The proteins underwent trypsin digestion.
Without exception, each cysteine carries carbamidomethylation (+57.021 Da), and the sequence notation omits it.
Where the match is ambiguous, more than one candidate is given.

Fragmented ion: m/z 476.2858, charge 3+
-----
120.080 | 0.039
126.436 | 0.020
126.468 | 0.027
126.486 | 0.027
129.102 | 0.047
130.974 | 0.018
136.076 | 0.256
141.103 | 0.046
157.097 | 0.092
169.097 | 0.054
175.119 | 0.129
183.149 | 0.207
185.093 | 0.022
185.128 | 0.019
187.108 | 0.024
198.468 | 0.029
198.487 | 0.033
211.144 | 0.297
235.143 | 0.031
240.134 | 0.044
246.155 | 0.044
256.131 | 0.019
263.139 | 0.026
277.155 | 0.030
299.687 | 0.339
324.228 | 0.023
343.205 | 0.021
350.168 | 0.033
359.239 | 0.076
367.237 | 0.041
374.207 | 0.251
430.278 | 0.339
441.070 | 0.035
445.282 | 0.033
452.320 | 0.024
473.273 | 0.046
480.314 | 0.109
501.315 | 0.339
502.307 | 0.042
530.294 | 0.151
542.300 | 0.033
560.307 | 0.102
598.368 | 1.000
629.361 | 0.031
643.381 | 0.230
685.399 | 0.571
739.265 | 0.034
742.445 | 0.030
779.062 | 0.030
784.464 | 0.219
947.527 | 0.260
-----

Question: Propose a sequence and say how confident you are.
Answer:
1. VGIPLYVSPAALAR, almost certain, 99%

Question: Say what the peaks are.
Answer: 129.102 (a2), 136.076 (imm Y), 141.103 (internal PA-CO), 157.097 (b2), 169.097 (internal PA), 175.119 (y1), 183.149 (internal IP-CO), 185.093 (internal SP), 185.128 (internal AL), 187.108 (internal VS), 211.144 (internal IP), 235.143 (internal YV-CO), 240.134 (internal PAA), 246.155 (y2), 256.131 (internal SPA), 263.139 (internal YV), 277.155 (internal LY), 299.687 (y6++), 324.228 (internal IPL), 343.205 (y7++), 350.168 (internal YVS), 359.239 (y3), 367.237 (b4), 374.207 (internal PLY), 430.278 (y4), 452.320 (a5), 473.273 (internal PLYV), 480.314 (b5), 501.315 (y5), 560.307 (internal PLYVS), 598.368 (y6), 643.381 (b6), 685.399 (y7), 742.445 (b7), 784.464 (y8), 947.527 (y9)

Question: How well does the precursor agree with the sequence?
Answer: The theoretical value, m/z 476.2854, yields a relative error of +0.8 ppm.